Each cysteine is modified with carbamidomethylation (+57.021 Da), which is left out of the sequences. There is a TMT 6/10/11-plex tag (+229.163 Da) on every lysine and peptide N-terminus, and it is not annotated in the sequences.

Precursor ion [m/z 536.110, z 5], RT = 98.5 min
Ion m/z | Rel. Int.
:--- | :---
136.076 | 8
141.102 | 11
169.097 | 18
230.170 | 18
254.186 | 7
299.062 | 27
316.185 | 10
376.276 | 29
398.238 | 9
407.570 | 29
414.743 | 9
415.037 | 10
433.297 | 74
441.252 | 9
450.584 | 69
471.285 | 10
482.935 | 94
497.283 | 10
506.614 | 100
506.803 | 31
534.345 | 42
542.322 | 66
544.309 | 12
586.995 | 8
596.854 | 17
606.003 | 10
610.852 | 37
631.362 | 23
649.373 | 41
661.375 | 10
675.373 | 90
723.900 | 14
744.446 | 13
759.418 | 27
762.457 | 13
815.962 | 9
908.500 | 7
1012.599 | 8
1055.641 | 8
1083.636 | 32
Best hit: RLEAELAAHEPAIQGVLDTGK
Confidence in the match: 0.99
Other possibilities: none in contention
Chemical formula: C112[13C]8H200N30[15N]2O36
Measured neutral mass: 2675.514 Da
Residues the ladder does not order: R1-E5
Peak annotations: 141.102 int. PA-CO, 169.097 int. PA, 230.170 tag ion, 316.185 y4-H2O(2+), 376.276 y1, 398.238 int. IQGV, 407.570 b9(3+), 414.743 b5(2+), 433.297 y2, 450.584 b10(3+), 471.285 b6(2+), 482.935 b11(3+), 506.614 b12(3+), 506.803 b7(2+), 534.345 y3, 542.322 b8(2+), 544.309 b13(3+), 586.995 b14(3+), 606.003 b15(3+), 610.852 b9(2+), 631.362 y4-H2O, 649.373 y4, 675.373 b10(2+), 723.900 b11(2+), 744.446 y5-H2O, 759.418 b12(2+), 762.457 y5, 815.962 b13(2+), 908.500 b15(2+), 1012.599 b7, 1055.641 a8, 1083.636 b8

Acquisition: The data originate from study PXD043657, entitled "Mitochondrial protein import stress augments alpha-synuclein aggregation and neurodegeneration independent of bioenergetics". The analysed material came from Mus musculus. Sample details: material: spinal cord, Triton X-100 insoluble fraction; extract: 0.5% Triton X-100 insoluble fraction. Digestion of the proteins employed trypsin. Instrument used: Orbitrap Fusion Lumos.